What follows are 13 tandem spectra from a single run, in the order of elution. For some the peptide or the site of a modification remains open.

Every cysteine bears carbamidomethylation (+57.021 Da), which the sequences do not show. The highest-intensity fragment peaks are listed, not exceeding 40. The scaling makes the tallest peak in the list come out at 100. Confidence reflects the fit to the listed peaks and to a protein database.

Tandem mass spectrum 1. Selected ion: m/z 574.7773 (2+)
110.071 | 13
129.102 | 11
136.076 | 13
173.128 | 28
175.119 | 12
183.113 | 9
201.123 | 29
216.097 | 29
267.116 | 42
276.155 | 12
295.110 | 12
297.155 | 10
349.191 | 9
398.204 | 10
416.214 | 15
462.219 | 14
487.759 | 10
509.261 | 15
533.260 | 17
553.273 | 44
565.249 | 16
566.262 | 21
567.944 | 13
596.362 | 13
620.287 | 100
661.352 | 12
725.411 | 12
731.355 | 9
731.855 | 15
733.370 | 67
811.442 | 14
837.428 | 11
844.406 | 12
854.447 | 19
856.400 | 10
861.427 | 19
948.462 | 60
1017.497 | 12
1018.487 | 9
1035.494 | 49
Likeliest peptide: MYEEHLK(carb)R (85%)
Elemental formula: C49H77N15O15S
Theoretical neutral mass: 1147.5444 Da
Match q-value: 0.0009
Protein's organism: Homo sapiens
Neutral mass: 1147.540 Da
Order not shown by the fragments: H5-K7
Annotated peaks: {"imm. H": 110.071, "imm. Y": 136.076, "y1": 175.119, "a2": 267.116, "b2": 295.110, "y7²⁺": 509.261, "precursor-NH3²⁺": 566.262, "y4": 596.362, "y5": 725.411, "y6-NH3": 837.428, "y6": 854.447, "y7": 1017.497}

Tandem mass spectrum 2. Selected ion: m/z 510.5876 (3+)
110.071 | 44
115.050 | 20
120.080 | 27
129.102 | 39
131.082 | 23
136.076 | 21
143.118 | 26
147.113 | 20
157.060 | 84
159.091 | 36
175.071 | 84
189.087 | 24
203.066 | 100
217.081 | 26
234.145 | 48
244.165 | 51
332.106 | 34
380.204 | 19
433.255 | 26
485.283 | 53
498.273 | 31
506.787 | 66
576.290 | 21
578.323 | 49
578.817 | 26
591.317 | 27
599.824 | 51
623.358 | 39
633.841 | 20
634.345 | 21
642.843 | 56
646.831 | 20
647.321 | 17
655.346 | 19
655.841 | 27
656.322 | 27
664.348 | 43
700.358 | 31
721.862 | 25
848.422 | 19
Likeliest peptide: SDEWFAK(carb)HNKPK (85%)
Elemental formula: C69H100N20O20
Theoretical neutral mass: 1528.7423 Da
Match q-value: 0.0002
Protein's organism: Homo sapiens
Neutral mass: 1528.741 Da
Order not shown by the fragments: A6-K7, H8-K10
Annotated peaks: {"imm. H": 110.071, "imm. F": 120.080, "y1-H2O": 129.102, "y1": 147.113, "imm. W": 159.091, "a2": 175.071, "b2": 203.066, "y2": 244.165, "b3": 332.106, "int. AK(carb)H": 380.204, "y7²⁺": 433.255, "y8-NH3²⁺": 498.273, "y8²⁺": 506.787, "int. WFAK(carb)": 576.290, "y9-NH3²⁺": 591.317, "y9²⁺": 599.824, "y5": 623.358, "y10-H2O²⁺": 655.346, "y10-NH3²⁺": 655.841, "y10²⁺": 664.348, "y11²⁺": 721.862}

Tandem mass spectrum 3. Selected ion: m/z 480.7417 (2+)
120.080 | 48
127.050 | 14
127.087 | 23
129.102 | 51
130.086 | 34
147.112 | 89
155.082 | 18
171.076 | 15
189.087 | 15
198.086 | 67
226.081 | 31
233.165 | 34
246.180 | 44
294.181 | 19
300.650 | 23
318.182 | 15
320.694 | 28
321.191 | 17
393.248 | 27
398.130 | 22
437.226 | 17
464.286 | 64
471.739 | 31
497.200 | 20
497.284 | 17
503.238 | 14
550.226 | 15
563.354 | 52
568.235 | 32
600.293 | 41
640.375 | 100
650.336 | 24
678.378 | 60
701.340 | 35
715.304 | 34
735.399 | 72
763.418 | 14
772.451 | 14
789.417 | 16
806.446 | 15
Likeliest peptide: D(-h2o)GAGDVAFVK (85%)
Elemental formula: C43H65N11O14
Theoretical neutral mass: 959.4712 Da
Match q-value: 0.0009
Protein's organism: Homo sapiens
Neutral mass: 959.469 Da
Order not shown by the fragments: D1-G2
Annotated peaks: {"imm. F": 120.080, "a2": 127.050, "y1-H2O": 129.102, "y1-NH3": 130.086, "y1": 147.112, "a3": 198.086, "b3": 226.081, "y2": 246.180, "int. VAF": 318.182, "y3": 393.248, "b5": 398.130, "y4": 464.286, "precursor-H2O²⁺": 471.739, "b6": 497.200, "b7-H2O": 550.226, "y5": 563.354, "b7": 568.235, "y6": 678.378, "b8": 715.304, "y7": 735.399, "y8-NH3": 789.417, "y8": 806.446}

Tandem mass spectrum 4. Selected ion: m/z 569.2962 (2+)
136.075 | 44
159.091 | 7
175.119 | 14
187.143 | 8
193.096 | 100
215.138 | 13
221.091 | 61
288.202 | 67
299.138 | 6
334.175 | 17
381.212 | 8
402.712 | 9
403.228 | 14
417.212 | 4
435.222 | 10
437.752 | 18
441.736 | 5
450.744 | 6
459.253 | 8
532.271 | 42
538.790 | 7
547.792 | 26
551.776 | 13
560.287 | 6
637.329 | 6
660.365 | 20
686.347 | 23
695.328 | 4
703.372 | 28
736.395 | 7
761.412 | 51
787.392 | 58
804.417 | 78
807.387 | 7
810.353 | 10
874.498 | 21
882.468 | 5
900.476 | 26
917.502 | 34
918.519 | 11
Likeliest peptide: GYLTK(carb)EDLR (90%)
Elemental formula: C49H80N14O17
Theoretical neutral mass: 1136.5826 Da
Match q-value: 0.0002
Protein's organism: Homo sapiens
Neutral mass: 1136.578 Da
Order not shown by the fragments: G1-Y2
Annotated peaks: {"imm. Y": 136.075, "y1": 175.119, "int. LT-CO": 187.143, "a2": 193.096, "int. LT": 215.138, "b2": 221.091, "y2": 288.202, "b3": 334.175, "y6²⁺": 402.712, "y3": 403.228, "b4-H2O": 417.212, "b4": 435.222, "y7-NH3²⁺": 450.744, "y7²⁺": 459.253, "y4": 532.271, "precursor-H2O²⁺": 560.287, "y5-NH3": 686.347, "y5": 703.372, "y6-NH3": 787.392, "y6": 804.417, "y7-NH3": 900.476, "y7": 917.502}

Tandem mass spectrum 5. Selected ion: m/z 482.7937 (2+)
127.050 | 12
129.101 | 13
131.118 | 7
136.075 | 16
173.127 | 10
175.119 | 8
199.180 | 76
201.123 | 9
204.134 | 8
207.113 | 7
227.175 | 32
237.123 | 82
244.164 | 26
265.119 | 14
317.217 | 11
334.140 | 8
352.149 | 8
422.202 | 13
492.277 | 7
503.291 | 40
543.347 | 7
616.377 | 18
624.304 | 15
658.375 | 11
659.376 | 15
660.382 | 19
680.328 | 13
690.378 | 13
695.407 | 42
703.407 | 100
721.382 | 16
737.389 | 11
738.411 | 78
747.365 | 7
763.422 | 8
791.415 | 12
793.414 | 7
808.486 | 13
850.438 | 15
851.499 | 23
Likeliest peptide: ILSYK(carb)IGK (90%)
Elemental formula: C45H77N11O12
Theoretical neutral mass: 963.5753 Da
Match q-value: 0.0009
Neutral mass: 963.573 Da
Order not shown by the fragments: S3-K5, G7-K8
Annotated peaks: {"y1-H2O": 129.101, "imm. Y": 136.075, "a2": 199.180, "y2": 204.134, "b2": 227.175, "y3": 317.217, "int. SYK(carb)": 422.202, "y6-NH3": 721.382, "y6": 738.411, "y7": 851.499}

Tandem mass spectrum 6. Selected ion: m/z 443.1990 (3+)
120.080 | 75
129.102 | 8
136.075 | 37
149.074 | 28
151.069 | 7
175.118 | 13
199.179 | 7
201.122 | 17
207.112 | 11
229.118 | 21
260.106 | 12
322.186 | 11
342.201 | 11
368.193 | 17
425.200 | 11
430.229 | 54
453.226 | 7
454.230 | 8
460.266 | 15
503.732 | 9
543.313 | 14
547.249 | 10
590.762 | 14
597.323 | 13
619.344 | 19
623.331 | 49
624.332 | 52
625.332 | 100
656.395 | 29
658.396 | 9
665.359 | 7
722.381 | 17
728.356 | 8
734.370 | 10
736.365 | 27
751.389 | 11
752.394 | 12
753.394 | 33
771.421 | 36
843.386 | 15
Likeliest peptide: FSSYDMHWVR (99%)
Elemental formula: C61H82N16O16S
Theoretical neutral mass: 1326.5815 Da
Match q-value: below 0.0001
Protein's organism: Homo sapiens
Neutral mass: 1326.575 Da
Termini: one end was not made by the enzyme
Order not shown by the fragments: W8-V9
Annotated peaks: {"imm. F": 120.080, "imm. Y": 136.075, "y1": 175.118, "a2": 207.112, "y3": 460.266, "y7²⁺": 503.732, "y8²⁺": 547.249, "y9²⁺": 590.762, "y4": 597.323, "y5": 728.356, "y6": 843.386}

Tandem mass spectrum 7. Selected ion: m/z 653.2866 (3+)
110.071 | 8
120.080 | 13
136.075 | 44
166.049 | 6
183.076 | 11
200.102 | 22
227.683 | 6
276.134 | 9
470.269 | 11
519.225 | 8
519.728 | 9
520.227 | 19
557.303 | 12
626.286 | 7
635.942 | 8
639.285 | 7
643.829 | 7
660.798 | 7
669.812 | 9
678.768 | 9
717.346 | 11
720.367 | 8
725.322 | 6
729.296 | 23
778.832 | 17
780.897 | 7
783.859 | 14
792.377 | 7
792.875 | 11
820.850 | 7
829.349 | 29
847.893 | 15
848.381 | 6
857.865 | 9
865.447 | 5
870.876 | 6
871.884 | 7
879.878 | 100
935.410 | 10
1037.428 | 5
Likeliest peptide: AQTTVTCMENGWSPTPR with a sodium ion in place of a proton (+21.982 Da) (unlocalised) (40%)
Neutral mass: 1956.838 Da
Annotated peaks: {"b2-NH3": 183.076, "b2": 200.102, "y4": 470.269, "y5": 557.303, "y11²⁺": 678.768, "y12²⁺": 729.296, "y13²⁺": 778.832, "y14²⁺": 829.349, "y15-H2O²⁺": 870.876, "y15²⁺": 879.878}

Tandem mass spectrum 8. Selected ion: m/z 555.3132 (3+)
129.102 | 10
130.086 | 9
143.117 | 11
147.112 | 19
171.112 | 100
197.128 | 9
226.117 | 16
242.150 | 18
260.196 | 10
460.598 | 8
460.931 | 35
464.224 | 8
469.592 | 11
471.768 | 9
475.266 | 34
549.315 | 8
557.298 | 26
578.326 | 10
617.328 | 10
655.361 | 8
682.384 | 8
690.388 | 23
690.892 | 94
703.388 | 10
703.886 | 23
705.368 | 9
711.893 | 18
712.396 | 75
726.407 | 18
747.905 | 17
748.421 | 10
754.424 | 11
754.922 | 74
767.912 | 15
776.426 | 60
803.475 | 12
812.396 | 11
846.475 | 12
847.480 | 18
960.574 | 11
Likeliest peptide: LGAPQTHLGLK(carb)NMIK (35%)
Neutral mass: 1662.918 Da
Annotated peaks: {"y1-H2O": 129.102, "y1-NH3": 130.086, "a2": 143.117, "y1": 147.112, "b2": 171.112, "int. GAP": 226.117, "b3": 242.150, "y2": 260.196, "int. PQTH": 464.224, "y8-NH3²⁺": 471.768, "precursor-H2O³⁺": 549.315, "y12-NH3²⁺": 703.388, "b7": 705.368, "y12²⁺": 711.893, "y7": 846.475}

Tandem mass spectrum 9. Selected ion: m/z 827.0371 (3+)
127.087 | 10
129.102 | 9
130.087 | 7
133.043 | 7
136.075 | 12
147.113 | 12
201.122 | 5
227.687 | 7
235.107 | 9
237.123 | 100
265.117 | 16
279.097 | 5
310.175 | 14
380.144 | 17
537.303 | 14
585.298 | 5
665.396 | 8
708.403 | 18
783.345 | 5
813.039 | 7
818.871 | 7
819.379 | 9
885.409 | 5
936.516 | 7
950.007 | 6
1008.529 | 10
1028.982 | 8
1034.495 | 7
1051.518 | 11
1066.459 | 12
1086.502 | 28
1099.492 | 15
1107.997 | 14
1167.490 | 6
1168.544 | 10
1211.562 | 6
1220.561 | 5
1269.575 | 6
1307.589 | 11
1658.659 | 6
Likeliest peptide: TYDATTHFETTCDDIK(carb)NIYK (90%)
Elemental formula: C107H159N27O39S
Theoretical neutral mass: 2478.1009 Da
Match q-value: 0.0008
Protein's organism: Homo sapiens
Neutral mass: 2478.089 Da
Order not shown by the fragments: T1-Y2, A4-E9, C12-D13, D14-I15, N17-I18
Annotated peaks: {"y1-H2O": 129.102, "y1-NH3": 130.087, "imm. C(cam)": 133.043, "imm. Y": 136.075, "y1": 147.113, "a2": 237.123, "b2": 265.117, "int. YD": 279.097, "y2": 310.175, "b3": 380.144, "y4": 537.303, "y5": 708.403, "y7": 936.516, "b9": 1066.459, "y18-NH3²⁺": 1099.492, "y18²⁺": 1107.997, "b10": 1167.490, "y9": 1211.562}

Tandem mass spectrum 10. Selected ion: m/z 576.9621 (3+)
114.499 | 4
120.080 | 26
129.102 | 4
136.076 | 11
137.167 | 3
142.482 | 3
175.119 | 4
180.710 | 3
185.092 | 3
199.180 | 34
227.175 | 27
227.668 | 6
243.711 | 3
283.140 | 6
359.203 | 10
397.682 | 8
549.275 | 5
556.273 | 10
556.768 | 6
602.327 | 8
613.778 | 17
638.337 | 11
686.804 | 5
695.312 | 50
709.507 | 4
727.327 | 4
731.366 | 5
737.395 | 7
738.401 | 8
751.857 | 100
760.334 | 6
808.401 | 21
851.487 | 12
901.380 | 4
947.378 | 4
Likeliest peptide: LLIYDASSLESGVPSR with a sodium ion in place of a proton (+21.982 Da); the site is not settled (90%)
Protein's organism: Homo sapiens
Neutral mass: 1727.864 Da
Annotated peaks: {"imm. Y": 136.076, "y1": 175.119, "int. PS": 185.092, "a2": 199.180, "b2": 227.175, "y3": 359.203, "y11²⁺": 556.273, "y6": 602.327, "y12²⁺": 613.778, "y13-NH3²⁺": 686.804, "y13²⁺": 695.312, "y14²⁺": 751.857, "y15²⁺": 808.401}

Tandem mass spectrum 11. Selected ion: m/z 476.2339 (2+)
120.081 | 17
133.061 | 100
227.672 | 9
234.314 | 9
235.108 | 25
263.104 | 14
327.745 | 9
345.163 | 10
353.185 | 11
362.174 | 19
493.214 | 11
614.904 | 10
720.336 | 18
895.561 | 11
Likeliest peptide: DFVMNLVN (99%)
Elemental formula: C42H66N10O13S
Theoretical neutral mass: 950.4532 Da
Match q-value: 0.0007
Protein's organism: Homo sapiens
Neutral mass: 950.453 Da
Termini: one end was not made by the enzyme
Order not shown by the fragments: D1-F2, N5-L6
Annotated peaks: {"imm. F": 120.081, "y1": 133.061, "a2": 235.108, "b2": 263.104, "int. VMN": 345.163, "b3": 362.174, "b4": 493.214, "b6": 720.336}

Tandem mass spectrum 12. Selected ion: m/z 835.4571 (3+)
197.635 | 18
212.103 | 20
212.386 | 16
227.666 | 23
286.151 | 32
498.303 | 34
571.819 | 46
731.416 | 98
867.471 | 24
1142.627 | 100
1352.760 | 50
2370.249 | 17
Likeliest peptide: (carb)-NKLVGTPNPSTPLPNTVPQFIAR (30%) or NK(carb)LVGTPNPSTPLPNTVPQFIAR (5%)
Neutral mass: 2503.349 Da
Annotated peaks for the first candidate: {"int. PN": 212.103, "b2": 286.151, "b4": 498.303, "y10²⁺": 571.819, "y6": 731.416, "b8": 867.471, "y10": 1142.627, "y12": 1352.760}

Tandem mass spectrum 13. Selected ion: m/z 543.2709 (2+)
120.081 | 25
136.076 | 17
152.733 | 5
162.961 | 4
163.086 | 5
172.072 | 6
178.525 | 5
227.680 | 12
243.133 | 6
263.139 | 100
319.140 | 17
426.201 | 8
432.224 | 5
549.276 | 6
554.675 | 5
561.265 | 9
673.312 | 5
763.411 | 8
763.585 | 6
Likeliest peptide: NGFLEVYPF (99%)
Elemental formula: C54H72N10O14
Theoretical neutral mass: 1084.5229 Da
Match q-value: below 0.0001
Protein's organism: Homo sapiens
Neutral mass: 1084.527 Da
Termini: one end was not made by the enzyme
Order not shown by the fragments: N1-G2, P8-F9
Annotated peaks: {"imm. F": 120.081, "imm. Y": 136.076, "b2": 172.072, "int. LE": 243.133, "y2": 263.139, "b3": 319.140, "y3": 426.201, "b4": 432.224, "b5": 561.265}

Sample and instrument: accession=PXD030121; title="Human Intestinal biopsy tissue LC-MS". This one is from Homo sapiens. Proteomic analysis of colon biopsy tissue from ulcerative colitis patients, comparing responders and non-responders to infliximab, and severe versus mild disease without infliximab history. The aim is to identify candidate drug targets and predictors of non-response to infliximab. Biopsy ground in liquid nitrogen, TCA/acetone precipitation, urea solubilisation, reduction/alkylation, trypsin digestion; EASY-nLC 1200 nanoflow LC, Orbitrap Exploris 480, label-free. Recorded for this sample: material: colon biopsy tissue; clinical group: severe ulcerative colitis; treatment: none (no infliximab history). Proteins were proteolysed with trypsin. Setup: Orbitrap Exploris 480, HCD.